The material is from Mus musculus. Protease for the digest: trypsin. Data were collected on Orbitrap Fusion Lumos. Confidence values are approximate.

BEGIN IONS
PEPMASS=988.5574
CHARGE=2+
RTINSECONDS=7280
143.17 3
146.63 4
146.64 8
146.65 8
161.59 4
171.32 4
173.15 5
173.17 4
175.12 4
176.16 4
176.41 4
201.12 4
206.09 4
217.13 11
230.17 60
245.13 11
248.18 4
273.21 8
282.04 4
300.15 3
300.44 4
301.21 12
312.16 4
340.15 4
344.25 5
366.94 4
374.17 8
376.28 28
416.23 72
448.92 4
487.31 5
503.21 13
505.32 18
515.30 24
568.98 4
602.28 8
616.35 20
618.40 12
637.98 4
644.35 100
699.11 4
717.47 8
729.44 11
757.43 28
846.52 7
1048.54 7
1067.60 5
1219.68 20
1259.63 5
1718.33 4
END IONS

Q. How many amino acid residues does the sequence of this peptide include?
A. 13 residues in total.

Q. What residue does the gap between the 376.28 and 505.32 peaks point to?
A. Delta = 129.04; match: glutamate (E) (residue mass 129.04).

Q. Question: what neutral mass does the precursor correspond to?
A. Subtract 1.00728 from the m/z and multiply the result by 2: 1975.100 Da.

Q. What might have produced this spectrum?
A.
* [TMT6plex]-ADVEIPFEEVLEK[TMT6plex] (confidence 0.99)

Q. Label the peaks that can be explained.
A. 644.35 b4 | 416.23 b2 | 230.17 cleaved tag | 757.43 b5 | 376.28 y1 | 515.30 b3 | 616.35 a4 | 1219.68 y8 | 505.32 y2 | 503.21 internal-PFEE | 618.40 y3 | 301.21 b1 | 729.44 a5 | 217.13 internal-PF-CO | 245.13 internal-PF | 374.17 internal-PFE | 273.21 a1 | 717.47 y4 | 602.28 internal-PFEEV | 846.52 y5 | 1259.63 b9 | 487.31 a3

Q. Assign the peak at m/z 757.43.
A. At m/z 757.43: b5, corresponding to the first 5 residues (ADVEI), charge 1+.

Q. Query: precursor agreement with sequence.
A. The calculated m/z is 988.5533, so the error is +4.2 ppm.